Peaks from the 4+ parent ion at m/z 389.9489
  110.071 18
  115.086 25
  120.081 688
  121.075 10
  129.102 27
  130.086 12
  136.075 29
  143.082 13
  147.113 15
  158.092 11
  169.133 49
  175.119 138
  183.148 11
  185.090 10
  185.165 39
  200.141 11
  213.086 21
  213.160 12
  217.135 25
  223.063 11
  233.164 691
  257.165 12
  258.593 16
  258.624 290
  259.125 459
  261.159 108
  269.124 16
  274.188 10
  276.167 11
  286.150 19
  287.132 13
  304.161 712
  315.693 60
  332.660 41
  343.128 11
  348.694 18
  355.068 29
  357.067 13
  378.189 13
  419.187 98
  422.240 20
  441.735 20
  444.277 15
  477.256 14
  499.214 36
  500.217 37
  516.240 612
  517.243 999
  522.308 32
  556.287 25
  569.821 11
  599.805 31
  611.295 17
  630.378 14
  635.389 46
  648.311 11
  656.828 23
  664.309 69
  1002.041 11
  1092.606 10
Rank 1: LMNSGTAHDWRLR
Confidence in the match: highly likely, 90%
Modified residues: none
Precursor error: -0.8 ppm
Intensity explained: 7%
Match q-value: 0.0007
Species: Mus musculus
Peak assignments: 110.071: immonium H | 158.092: y1-NH3 | 175.119: y1 | 217.135: a2 | 315.693: y4²⁺ | 441.735: y6²⁺ | 477.256: y7²⁺ | 556.287: y9²⁺ | 599.805: y10²⁺ | 630.378: y4 | 648.311: y11-NH3²⁺ | 656.828: y11²⁺

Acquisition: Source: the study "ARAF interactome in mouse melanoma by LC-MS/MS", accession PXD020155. The sample originates from Mus musculus. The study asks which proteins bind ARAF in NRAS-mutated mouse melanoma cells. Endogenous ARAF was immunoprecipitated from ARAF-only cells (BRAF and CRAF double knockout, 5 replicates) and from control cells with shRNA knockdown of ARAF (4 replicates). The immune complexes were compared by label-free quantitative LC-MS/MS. Digestion protease: trypsin. Instrument: Q Exactive HF-X, HCD.